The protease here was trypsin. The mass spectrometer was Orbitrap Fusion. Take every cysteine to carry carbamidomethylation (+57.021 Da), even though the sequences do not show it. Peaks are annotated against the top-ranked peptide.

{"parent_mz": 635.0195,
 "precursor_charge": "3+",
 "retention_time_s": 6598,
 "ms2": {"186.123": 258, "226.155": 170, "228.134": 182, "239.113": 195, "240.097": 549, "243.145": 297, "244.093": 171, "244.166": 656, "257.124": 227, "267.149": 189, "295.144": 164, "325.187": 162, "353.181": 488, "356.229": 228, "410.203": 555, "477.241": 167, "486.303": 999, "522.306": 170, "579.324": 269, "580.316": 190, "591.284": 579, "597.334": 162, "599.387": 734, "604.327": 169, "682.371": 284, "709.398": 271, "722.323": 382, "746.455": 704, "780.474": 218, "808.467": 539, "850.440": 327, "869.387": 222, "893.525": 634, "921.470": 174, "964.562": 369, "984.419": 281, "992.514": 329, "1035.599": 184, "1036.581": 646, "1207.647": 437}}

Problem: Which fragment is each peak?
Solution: 244.166: y2 +PK | 486.303: y5 +GGK | 599.387: y6 +L | 746.455: y7 +F | 893.525: y8 +F | 964.562: y9 +A | 1035.599: y10 +A | 1207.647: y12 +GD | 604.327: y12++ | 682.371: y14++ +GV | 257.124: b2 +QQ | 597.334: b6 | 226.155: y2-H2O | 239.113: b2-H2O | 240.097: b2-NH3 | 353.181: b3-NH3 | 410.203: b4-NH3 | 522.306: b5-H2O | 579.324: b6-H2O | 850.440: b9-H2O | 921.470: b10-H2O | 992.514: b11-H2O | 186.123: GK internal | 228.134: GLG internal | 243.145: GGK internal | 244.093: GDA internal | 267.149: FF-CO internal | 295.144: FF internal | 356.229: LGGK internal

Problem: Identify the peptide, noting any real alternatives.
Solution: QQLGLGVGDAAFFLGGKPK
Certainty: 99%